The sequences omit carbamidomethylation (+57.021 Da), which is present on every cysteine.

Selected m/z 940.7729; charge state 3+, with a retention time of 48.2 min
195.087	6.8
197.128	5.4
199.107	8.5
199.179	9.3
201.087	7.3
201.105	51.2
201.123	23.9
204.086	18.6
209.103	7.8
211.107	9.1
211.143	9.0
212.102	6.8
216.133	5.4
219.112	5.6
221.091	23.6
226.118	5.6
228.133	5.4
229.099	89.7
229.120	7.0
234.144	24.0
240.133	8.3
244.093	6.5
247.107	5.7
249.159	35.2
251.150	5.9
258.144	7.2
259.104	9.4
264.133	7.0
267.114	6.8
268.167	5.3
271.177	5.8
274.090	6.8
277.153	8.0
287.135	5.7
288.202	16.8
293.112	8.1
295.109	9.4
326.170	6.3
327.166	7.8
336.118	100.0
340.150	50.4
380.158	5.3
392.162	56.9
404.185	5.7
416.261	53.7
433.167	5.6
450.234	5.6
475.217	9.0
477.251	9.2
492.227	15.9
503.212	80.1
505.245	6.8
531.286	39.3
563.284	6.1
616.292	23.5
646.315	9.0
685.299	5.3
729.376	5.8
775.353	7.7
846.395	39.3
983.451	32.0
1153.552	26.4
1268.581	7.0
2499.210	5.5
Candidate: YGDLPMYIISNGIDDGLHAEDDQLR, probability 90%
PTMs: none
Monoisotopic mass: 2819.3072 Da
Precursor mass error: -3.7 ppm
Matched intensity: 41%
Cleavages seen: 11 of 24
Species: Homo sapiens
Precursor neutral mass: 2819.297 Da
Fragment assignments: 221.091 b2; 259.104 int. SNG; 271.177 y2-17; 288.202 y2; 326.170 int. DLP; 336.118 b3; 392.162 int. PMY; 416.261 y3; 492.227 y8^2; 505.245 int. LPMY; 531.286 y4; 646.315 y5; 775.353 y6; 846.395 y7; 983.451 y8; 1153.552 b10; 1268.581 y11

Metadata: Sample: Homo sapiens. Sample conditions: material: urinary exosomes. The digesting enzyme was trypsin. Fragmentation = HCD.